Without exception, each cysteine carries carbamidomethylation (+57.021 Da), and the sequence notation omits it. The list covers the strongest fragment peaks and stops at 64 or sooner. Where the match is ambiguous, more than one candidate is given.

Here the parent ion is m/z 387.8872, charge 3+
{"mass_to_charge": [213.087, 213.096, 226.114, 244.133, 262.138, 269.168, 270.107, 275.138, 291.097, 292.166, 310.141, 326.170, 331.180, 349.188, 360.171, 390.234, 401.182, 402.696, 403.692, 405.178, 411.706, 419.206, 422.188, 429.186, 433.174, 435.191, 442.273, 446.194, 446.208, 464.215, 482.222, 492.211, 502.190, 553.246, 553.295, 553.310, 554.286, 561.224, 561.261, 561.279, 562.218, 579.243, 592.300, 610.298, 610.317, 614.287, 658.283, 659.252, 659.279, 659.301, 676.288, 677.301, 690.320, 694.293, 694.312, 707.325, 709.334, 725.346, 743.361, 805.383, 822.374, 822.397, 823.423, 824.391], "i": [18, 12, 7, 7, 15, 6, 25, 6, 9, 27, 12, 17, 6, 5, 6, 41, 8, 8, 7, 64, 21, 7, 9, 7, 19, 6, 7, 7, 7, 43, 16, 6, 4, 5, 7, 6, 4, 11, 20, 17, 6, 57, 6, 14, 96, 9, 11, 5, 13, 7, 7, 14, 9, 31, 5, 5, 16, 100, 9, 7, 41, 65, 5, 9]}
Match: LLLPDGYKDK (0.99)
Precursor error: -3.7 ppm
Explained intensity: 48%
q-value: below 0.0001
From protein: Cell division protein DipM (dipM, A0A0H3C9Q9)
Position in protein: 213-222
Organism: Caulobacter vibrioides
Neutral mass: 1160.640 Da
Explained peaks:
| m/z | ion |
|---|---|
| 262.138 | y2 |
| 390.234 | y3 |
| 553.295 | y4 |
| 610.317 | y5 |
| 725.346 | y6 |
| 822.397 | y7 |
| 411.706 | y7^2 |
| 244.133 | y2-H2O |
| 592.300 | y5-H2O |
| 707.325 | y6-H2O |
| 805.383 | y7-NH3 |
| 402.696 | y7-H2O^2 |
| 270.107 | internal-PDG |
| 326.170 | internal-LPD |
| 349.188 | internal-GYK |
| 433.174 | internal-PDGY |
| 464.215 | internal-DGYK |
| 561.261 | internal-PDGYK |
| 676.288 | internal-PDGYKD |

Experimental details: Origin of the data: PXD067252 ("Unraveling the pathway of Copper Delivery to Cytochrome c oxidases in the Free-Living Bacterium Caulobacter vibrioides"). The sample originates from Caulobacter vibrioides NA1000. Conditions of this sample: strain: NA1000; material: whole cells. Digestion: trypsin. The measurements were made on timsTOF Pro.